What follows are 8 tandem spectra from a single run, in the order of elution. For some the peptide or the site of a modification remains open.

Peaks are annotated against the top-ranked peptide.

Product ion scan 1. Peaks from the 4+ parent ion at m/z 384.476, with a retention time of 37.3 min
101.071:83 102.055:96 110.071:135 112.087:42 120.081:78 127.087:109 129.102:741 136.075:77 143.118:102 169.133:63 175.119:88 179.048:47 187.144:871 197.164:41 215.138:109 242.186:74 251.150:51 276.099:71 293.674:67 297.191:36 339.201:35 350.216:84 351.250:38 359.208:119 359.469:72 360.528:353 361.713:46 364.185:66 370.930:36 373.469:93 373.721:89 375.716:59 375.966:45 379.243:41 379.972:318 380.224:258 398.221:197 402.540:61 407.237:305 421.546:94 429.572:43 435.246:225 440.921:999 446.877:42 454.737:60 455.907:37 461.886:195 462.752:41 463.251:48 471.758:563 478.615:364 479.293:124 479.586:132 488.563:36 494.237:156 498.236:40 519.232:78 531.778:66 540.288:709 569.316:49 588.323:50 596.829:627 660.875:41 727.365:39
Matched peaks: 440.921 is y11^3, 187.144 is a2, 540.288 is y9^2, 596.829 is y10^2, 471.758 is y8^2, 478.615 is y12^3, 360.528 is y9^3, 379.972 is parent-H2O^4, 407.237 is y7^2, 380.224 is parent-H2O^4+i, 398.221 is y10^3, 494.237 is int(LHEN), 110.071 is immonium H, 215.138 is b2, 102.055 is immonium E, 175.119 is y1, 350.216 is y6^2, 242.186 is int(LK), 293.674 is y5^2, 531.778 is y9-NH3^2, 251.150 is int(LH), 569.316 is y5-NH3, 463.251 is y8-H2O^2+i, 361.713 is b6^2, 112.087 is immonium R-NH3, 660.875 is y11^2, 462.752 is y8-H2O^2, 379.243 is int(KLH), 297.191 is b5^2
Peptide: TLKLHENIARPSR
How sure: high, 99%
Runners-up: none

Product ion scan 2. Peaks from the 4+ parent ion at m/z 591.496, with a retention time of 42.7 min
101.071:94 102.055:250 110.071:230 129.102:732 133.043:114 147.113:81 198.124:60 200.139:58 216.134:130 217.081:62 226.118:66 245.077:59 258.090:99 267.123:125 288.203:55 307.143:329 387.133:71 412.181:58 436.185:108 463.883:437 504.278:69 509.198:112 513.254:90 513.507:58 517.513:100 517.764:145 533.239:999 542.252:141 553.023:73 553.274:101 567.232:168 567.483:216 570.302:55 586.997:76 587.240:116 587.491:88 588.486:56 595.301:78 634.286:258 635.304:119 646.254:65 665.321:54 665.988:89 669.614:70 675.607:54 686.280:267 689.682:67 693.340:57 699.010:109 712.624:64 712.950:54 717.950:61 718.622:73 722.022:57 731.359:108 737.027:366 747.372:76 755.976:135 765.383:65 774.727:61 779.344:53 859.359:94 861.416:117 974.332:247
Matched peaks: 129.102 is y1-H2O, 463.883 is y11^3, 307.143 is y2, 686.280 is b17^3, 102.055 is immonium E, 974.332 is b8, 110.071 is immonium H, 567.483 is y18^4+i, 567.232 is y18^4, 755.976 is y18^3, 587.240 is parent-NH3^4, 133.043 is immonium C(cam), 509.198 is y4, 101.071 is immonium Q, 859.359 is b14^2, 587.491 is parent-NH3^4+i, 147.113 is y1, 586.997 is parent-H2O^4, 646.254 is y5, 779.344 is b13^2
Peptide: PPQC[Carbamidomethyl]SC[Carbamidomethyl]EDIRLNSC[Carbamidomethyl]HSDC[Carbamidomethyl]K
How sure: medium, 70%
Runners-up: none

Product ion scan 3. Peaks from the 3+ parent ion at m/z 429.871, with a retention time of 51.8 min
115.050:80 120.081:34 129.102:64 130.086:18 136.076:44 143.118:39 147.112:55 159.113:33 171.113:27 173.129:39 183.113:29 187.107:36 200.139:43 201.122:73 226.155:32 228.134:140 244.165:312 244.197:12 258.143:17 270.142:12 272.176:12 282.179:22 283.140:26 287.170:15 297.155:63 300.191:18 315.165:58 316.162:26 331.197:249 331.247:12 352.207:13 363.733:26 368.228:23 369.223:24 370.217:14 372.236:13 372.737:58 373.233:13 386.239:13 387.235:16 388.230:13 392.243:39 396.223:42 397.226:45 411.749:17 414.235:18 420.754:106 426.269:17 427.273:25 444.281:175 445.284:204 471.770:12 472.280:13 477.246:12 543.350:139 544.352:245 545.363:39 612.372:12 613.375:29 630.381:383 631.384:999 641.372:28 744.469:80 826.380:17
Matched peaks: 129.102 is y1-H2O, 147.112 is y1, 136.076 is immonium Y, 120.081 is immonium F, 130.086 is y1-NH3, 826.380 is y7, 477.246 is y4
Peptide: ADFKN[Deamidated]AYGWSK
How sure: low, 45%
Runners-up: GKEEFGDGHSPK (very low, 10%)

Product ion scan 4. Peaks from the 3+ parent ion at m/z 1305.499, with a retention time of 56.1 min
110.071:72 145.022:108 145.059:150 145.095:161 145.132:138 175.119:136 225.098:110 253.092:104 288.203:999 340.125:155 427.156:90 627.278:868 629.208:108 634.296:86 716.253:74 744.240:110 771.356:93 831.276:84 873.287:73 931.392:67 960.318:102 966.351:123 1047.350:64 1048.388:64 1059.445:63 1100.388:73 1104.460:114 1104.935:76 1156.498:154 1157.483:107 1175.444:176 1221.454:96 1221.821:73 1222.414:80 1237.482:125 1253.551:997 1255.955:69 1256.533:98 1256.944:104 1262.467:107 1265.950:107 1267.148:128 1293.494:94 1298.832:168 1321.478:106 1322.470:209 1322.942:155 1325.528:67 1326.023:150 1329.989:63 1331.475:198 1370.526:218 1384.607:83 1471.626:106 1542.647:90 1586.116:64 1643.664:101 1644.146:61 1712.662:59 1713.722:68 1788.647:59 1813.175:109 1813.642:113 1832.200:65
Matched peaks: 288.203 is y2, 1253.551 is y10, 627.278 is y10^2, 1370.526 is y22^2, 1322.470 is b23-H2O^2, 1331.475 is b23^2, 1175.444 is b11, 340.125 is b3, 1322.942 is b23-NH3^2, 1156.498 is y9, 175.119 is y1, 1267.148 is y32^3, 1104.460 is y18^2, 225.098 is a2, 744.240 is b7, 629.208 is b6, 1265.950 is b22^2, 1471.626 is y12, 253.092 is b2, 1256.944 is b22-H2O^2, 960.318 is b9, 771.356 is y6, 427.156 is b4, 1542.647 is y13, 634.296 is y5, 1384.607 is y11, 716.253 is a7, 873.287 is b8, 110.071 is immonium H, 931.392 is y7, 1586.116 is y26^2, 1047.350 is b10, 1059.445 is y8
Peptide: DHSSSDDESSKPC[Carbamidomethyl]C[Carbamidomethyl]DLC[Carbamidomethyl]MC[Carbamidomethyl]TASMPPQC[Carbamidomethyl]HC[Carbamidomethyl]ADIR
How sure: high, 99%
Runners-up: none

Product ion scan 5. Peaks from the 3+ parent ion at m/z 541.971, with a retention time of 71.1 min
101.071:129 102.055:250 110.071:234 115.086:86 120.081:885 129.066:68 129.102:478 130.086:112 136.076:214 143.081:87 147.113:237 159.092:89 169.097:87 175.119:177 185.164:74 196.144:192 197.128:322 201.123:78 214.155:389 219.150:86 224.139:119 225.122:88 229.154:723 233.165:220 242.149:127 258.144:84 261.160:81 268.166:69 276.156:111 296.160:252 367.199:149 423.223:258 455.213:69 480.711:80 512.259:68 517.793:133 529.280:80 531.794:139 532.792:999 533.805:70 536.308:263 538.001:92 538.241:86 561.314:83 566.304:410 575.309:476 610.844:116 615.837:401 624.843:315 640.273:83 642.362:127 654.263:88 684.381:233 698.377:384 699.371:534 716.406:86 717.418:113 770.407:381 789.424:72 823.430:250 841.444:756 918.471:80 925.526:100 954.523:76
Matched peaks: 120.081 is immonium F, 229.154 is y2, 575.309 is b10^2, 566.304 is b10-H2O^2, 615.837 is b11-H2O^2, 698.377 is b12^2, 624.843 is b11^2, 110.071 is immonium H, 531.794 is b9^2, 101.071 is immonium Q, 925.526 is b8
Peptide: VNSIRINQHSVFPL
How sure: low, 60%
Runners-up: none

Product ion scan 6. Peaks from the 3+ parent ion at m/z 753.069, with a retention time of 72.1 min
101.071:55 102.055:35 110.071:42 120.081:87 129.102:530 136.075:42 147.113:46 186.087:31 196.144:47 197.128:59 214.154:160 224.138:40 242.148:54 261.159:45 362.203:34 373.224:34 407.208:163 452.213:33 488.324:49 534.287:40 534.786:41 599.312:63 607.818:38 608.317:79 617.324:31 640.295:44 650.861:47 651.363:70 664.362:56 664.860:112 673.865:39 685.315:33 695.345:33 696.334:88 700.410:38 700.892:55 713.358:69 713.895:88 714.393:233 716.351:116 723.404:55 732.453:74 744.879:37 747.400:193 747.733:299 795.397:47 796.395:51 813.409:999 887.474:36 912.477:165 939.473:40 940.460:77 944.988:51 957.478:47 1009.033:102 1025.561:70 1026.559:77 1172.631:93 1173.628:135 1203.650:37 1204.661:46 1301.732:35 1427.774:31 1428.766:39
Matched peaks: 813.409 is y7, 129.102 is y1-H2O, 747.733 is parent-NH3^3+i, 714.393 is b12-NH3^2, 747.400 is parent-NH3^3, 912.477 is y8, 407.208 is y7^2, 214.154 is a2, 1173.628 is y10+i, 716.351 is y6, 1172.631 is y10, 696.334 is b6-NH3, 713.895 is b12-H2O^2, 120.081 is immonium F, 1026.559 is y9+i, 1025.561 is y9, 651.363 is y11^2+i, 713.358 is b6, 599.312 is b5, 197.128 is int(VP), 664.362 is b11-H2O^2, 101.071 is a1, 242.148 is b2, 488.324 is int(KFLV), 795.397 is y7-H2O, 650.861 is y11^2, 957.478 is b8, 147.113 is y1, 261.159 is int(FL), 534.786 is b9-H2O^2+i, 224.138 is b2-H2O, 534.287 is b9-H2O^2, 939.473 is b8-H2O, 1428.766 is b12-NH3+i, 607.818 is b10-H2O^2, 102.055 is immonium E, 373.224 is int(PFK), 362.203 is y3, 452.213 is int(PPQE), 695.345 is b6-H2O, 1427.774 is b12-NH3
Peptide: QIKNN[Deamidated]NPFKFLVPPQESQK
How sure: low, 60%
Runners-up: QIKN[Deamidated]NNPFKFLVPPQESQK (very low, 30%)

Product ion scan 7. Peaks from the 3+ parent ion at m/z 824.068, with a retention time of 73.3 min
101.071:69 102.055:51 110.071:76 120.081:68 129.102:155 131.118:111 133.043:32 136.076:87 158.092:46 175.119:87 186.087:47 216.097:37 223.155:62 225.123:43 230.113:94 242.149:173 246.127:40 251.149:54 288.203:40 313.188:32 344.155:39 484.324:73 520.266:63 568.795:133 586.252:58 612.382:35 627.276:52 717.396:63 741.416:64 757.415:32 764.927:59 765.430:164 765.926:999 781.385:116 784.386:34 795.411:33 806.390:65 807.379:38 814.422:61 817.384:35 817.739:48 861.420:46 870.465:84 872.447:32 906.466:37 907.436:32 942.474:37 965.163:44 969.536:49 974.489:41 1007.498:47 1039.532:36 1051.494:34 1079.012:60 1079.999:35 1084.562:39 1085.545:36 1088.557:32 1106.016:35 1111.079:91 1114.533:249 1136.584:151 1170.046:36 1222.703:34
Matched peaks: 1114.533 is y20^2, 242.149 is b2, 175.119 is y1, 870.465 is y7, 110.071 is immonium H, 484.324 is y4, 101.071 is immonium Q, 120.081 is immonium F, 1079.012 is y19^2, 102.055 is immonium E, 969.536 is y8, 158.092 is y1-NH3, 225.123 is b2-NH3, 1084.562 is y9, 344.155 is int(QAGS), 216.097 is int(AGS), 1170.046 is y21-NH3^2, 1106.016 is y20-NH3^2, 612.382 is y5, 313.188 is b3
Peptide: LQAGSLSFHDEAEDVEEQPLVR at M+1
How sure: fairly high, 90%
Runners-up: none

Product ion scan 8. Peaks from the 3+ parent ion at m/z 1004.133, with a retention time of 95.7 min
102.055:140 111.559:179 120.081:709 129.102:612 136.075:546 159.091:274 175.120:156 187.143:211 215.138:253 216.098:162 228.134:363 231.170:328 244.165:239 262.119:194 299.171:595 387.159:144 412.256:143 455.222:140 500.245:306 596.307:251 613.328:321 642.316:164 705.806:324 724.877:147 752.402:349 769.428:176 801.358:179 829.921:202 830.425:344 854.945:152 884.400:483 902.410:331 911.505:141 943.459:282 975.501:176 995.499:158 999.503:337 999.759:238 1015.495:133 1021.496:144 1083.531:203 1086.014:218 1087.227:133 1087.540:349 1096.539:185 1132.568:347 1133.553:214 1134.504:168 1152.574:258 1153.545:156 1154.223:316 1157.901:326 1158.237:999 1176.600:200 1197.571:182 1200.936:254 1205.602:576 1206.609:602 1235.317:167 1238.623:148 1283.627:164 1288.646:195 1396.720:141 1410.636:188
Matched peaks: 120.081 is immonium F, 136.075 is immonium Y, 752.402 is b8-NH3, 1132.568 is y10, 231.170 is y2, 613.328 is b6, 500.245 is b5, 596.307 is b6-NH3, 769.428 is b8, 216.098 is b2, 387.159 is b4, 102.055 is immonium E
Peptide: NTGNLLGVC[Carbamidomethyl]GM[Oxidation]NYFASYPTKEESETLV
How sure: fairly high, 90%
Runners-up: none

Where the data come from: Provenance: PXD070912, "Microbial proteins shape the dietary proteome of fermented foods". Sample conditions: material: tempeh; extract: SDS lysate, S-Trap tryptic peptides. The sample was digested using trypsin. How were the spectra acquired? On Orbitrap Exploris 480, using HCD.